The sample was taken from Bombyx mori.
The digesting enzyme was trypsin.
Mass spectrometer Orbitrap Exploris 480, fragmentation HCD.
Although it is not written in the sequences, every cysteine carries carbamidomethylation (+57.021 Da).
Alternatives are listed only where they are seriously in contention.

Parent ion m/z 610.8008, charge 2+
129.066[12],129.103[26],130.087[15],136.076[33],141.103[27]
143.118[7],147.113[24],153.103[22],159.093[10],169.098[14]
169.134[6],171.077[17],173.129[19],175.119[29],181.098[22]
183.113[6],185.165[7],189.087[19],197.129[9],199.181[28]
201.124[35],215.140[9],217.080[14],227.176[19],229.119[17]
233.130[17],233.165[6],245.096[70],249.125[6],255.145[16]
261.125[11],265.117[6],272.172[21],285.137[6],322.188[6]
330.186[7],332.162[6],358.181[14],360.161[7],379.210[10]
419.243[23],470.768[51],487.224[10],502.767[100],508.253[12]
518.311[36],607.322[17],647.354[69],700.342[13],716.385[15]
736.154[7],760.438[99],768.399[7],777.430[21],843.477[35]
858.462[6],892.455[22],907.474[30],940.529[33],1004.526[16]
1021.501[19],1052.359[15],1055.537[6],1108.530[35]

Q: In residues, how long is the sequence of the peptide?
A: The peptide has 10 residues.

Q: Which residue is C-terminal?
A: Arginine, symbol R.

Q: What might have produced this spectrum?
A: {"TDPM[Oxidation]IEVFPR": "99%"}

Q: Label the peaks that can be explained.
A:
502.767,y8++
760.438,y6+
647.354,y5+
470.768,y8-CH4SO++
518.311,y4+
843.477,y7-CH4SO+
940.529,y8-CH4SO+
907.474,y7+
175.119,y1+
419.243,y3+
272.172,y2+
189.087,a2+
1004.526,y8+
255.145,y2-NH3+
358.181,int. PM[Oxidation]I
217.080,b2+
487.224,int. PM[Oxidation]IE

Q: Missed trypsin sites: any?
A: The peptide contains none.

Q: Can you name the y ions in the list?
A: y1, y2, y3, y4, y5, y6, y7 and y8.

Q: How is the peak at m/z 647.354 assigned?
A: The peak at m/z 647.354 is the ion y5+, which here means the last 5 residues (EVFPR), charge 1+.

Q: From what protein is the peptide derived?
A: Innexin (inx3, B7U9X6), residues 226 to 235.